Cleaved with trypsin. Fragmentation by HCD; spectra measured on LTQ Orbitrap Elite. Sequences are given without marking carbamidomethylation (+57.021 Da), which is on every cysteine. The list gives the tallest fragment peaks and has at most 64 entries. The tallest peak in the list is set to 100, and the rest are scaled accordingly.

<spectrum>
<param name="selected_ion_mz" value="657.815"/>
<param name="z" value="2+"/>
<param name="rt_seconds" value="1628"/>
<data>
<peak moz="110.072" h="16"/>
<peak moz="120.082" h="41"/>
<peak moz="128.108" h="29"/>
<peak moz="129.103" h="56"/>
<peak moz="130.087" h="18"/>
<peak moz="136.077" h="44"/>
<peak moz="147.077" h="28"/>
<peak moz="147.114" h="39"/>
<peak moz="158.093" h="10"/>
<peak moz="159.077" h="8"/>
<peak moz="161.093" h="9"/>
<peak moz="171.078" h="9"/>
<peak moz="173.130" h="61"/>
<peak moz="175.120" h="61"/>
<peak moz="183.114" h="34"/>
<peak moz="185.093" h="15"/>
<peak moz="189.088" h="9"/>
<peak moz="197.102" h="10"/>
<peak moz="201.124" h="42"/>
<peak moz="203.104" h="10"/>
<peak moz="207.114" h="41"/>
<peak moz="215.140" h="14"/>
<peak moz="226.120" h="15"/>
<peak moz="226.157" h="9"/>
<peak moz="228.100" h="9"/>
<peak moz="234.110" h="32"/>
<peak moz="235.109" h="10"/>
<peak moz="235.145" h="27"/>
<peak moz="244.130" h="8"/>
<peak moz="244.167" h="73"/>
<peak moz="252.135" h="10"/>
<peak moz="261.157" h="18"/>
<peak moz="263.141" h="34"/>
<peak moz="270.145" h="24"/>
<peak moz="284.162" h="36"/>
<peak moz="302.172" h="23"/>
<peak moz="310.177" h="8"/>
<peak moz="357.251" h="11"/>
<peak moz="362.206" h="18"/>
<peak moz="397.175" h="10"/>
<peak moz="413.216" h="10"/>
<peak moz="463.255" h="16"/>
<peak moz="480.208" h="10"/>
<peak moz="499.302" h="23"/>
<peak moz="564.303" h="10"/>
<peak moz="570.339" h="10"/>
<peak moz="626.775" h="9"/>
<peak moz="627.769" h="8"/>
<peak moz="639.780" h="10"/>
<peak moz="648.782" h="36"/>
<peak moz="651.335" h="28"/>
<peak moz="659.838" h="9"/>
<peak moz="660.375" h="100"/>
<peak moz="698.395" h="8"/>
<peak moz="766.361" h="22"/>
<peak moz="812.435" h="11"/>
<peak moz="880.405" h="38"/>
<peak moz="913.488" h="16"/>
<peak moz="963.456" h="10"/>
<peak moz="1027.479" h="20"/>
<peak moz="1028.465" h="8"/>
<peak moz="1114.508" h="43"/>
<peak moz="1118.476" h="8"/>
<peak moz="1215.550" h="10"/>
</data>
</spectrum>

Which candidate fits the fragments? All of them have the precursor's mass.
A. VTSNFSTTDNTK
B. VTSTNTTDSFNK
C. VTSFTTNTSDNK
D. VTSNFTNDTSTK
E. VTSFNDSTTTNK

E, i.e. VTSFNDSTTTNK. The b and y ions that match come to 7 for A, 6 for B, 7 for C, 6 for D and 12 for E.

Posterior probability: 0.99
Ions assigned: {"147.114": "y1", "261.157": "y2", "362.206": "y3", "463.255": "y4", "564.303": "y5", "651.335": "y6", "766.361": "y7", "880.405": "y8", "1027.479": "y9", "1114.508": "y10", "1215.550": "y11", "201.124": "b2", "129.103": "y1-H2O", "130.087": "y1-NH3", "244.130": "y2-NH3", "183.114": "b2-H2O", "270.145": "b3-H2O", "173.130": "a2", "120.082": "F immonium"}